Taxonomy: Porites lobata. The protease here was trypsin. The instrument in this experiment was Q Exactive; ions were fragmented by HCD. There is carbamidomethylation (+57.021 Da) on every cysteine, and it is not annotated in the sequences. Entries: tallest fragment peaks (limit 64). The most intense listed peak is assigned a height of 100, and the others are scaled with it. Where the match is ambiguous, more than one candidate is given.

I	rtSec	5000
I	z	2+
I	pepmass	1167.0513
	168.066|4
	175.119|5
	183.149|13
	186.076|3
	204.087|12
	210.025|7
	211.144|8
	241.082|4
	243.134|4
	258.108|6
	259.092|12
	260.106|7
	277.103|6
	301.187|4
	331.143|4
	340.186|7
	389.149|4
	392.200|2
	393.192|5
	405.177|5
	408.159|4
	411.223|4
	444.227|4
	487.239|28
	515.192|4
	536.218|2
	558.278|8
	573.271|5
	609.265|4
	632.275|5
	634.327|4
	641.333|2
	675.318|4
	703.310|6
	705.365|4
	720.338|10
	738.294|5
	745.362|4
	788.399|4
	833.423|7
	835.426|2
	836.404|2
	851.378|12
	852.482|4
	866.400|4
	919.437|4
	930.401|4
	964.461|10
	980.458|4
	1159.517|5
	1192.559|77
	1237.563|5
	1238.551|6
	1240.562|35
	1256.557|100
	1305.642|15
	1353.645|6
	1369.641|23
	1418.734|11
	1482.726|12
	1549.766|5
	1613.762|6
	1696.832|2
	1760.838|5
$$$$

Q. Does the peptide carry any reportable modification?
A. Yes, it has oxidation on M20.

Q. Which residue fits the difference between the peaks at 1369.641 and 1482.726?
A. Gap: 113.085 | Match: leucine or isoleucine (L/I) | Residue mass: 113.084

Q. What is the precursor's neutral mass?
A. A neutral mass of 2332.088 Da follows from (m/z − 1.00728) × 2.

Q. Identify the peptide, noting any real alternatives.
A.
1. LAMQEFMLLPTGASSFSEAM(ox)R (0.99)

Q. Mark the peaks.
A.
ion	m/z
y1	175.12
internal-AMQ	331.14
internal-MQE	389.15
internal-FML	392.20
y3	393.19
internal-QEF	405.18
internal-EFM	408.16
b4	444.23
internal-MQEF	536.22
b5	573.27
y5	609.27
b6-NH3	703.31
b6	720.34
b7	851.38
y8-CH4SO	866.40
y8	930.40
b8	964.46
y12-CH4SO	1192.56
y12-H2O	1238.55
y12	1256.56
y13-CH4SO	1305.64
y13	1369.64
y14-CH4SO	1418.73
y14	1482.73
y15-CH4SO	1549.77
y15	1613.76
y16-CH4SO	1696.83
y16	1760.84

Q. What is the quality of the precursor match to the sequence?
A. The theoretical m/z is 1167.0524, which gives an error of -0.9 ppm.